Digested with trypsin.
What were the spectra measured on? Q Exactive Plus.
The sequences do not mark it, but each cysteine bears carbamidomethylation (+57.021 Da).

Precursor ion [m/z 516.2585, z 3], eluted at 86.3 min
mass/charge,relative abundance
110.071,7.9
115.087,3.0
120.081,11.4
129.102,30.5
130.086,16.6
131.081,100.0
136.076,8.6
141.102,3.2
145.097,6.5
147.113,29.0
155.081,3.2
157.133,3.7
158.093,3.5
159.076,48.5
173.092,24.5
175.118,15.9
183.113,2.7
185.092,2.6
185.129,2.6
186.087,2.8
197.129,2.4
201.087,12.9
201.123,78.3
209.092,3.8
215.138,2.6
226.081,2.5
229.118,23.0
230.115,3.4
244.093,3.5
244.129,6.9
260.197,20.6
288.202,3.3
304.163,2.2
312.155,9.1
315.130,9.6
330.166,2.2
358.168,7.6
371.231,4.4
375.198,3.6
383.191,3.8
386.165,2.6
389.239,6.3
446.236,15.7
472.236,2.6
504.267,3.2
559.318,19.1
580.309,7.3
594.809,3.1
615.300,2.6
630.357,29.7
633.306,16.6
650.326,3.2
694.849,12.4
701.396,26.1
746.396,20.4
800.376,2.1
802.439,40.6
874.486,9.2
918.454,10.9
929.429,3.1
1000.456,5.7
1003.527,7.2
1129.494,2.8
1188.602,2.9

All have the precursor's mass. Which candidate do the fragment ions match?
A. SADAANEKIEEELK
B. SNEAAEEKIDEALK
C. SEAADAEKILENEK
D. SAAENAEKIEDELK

D, that is, SAAENAEKIEDELK.

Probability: 99%
Peak labels:
147.113  y1
260.197  y2
389.239  y3
504.267  y4
633.306  y5
746.396  y6
874.486  y7
1003.527  y8
1188.602  y10
594.809  y10++
694.849  y12++
159.076  b2
230.115  b3
129.102  y1-H2O
130.086  y1-NH3
371.231  y3-H2O
615.300  y5-H2O
650.326  y11-H2O++
131.081  a2
315.130  internal AEN
386.165  internal AAEN
Probable co-eluting peptide: DITAALAAER, charge 2, m/z 515.78; its peaks: y1 175.118, b2 229.118, y2 304.163, b3 330.166, y3 375.198, y4 446.236, b5 472.236, y5 559.318, y6 630.357, y7 701.396, y8 802.439